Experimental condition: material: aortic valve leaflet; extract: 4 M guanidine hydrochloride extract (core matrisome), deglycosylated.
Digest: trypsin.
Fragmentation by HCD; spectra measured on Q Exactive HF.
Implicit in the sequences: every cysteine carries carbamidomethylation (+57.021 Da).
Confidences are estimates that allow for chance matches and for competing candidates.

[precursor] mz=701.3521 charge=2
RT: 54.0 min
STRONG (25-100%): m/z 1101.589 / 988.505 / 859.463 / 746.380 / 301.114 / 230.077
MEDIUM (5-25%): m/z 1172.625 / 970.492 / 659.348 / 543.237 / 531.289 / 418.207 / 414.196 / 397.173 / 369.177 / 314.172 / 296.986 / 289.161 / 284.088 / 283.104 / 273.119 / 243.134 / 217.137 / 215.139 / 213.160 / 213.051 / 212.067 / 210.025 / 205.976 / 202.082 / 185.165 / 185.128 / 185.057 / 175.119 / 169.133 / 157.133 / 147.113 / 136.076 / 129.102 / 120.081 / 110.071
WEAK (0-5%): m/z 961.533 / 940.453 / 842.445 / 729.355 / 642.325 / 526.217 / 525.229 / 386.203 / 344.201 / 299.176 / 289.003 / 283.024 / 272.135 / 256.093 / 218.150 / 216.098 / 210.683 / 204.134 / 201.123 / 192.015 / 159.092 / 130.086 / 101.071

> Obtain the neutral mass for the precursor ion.
M = (m/z − 1.00728) × 2 = 1400.690 Da.

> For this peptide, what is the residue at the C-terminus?
R, that is, arginine.

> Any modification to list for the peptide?
No, none.

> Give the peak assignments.
Imm-Q	101.071
int AL-CO	157.133
y1	175.119
int AL	185.128
int LS	201.123
a2	202.082
b2-H2O	212.067
b2-NH3	213.051
int LE-CO	215.139
int SQ	216.098
b2	230.077
int LE	243.134
y2-NH3	272.135
a3	273.119
b3-H2O	283.104
b3-NH3	284.088
y2	289.161
b3	301.114
int ALE	314.172
a4	386.203
b4-NH3	397.173
b4	414.196
y3	418.207
b5-H2O	525.229
b5-NH3	526.217
y4	531.289
b5	543.237
y5-NH3	642.325
y5	659.348
y6-NH3	729.355
y6	746.380
y7	859.463
y8-H2O	970.492
y8	988.505
y9	1101.589
y10	1172.625

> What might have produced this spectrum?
{"DNALELSQLENR": "high, 99%"}

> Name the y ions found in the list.
y1, y2, y3, y4, y5, y6, y7, y8, y9 and y10.

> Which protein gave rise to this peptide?
Angiopoietin-related protein 2 (ANGPTL2, Q9UKU9), residues 150 to 161.

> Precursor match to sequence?
Expected m/z 701.3521; deviation +0.1 ppm.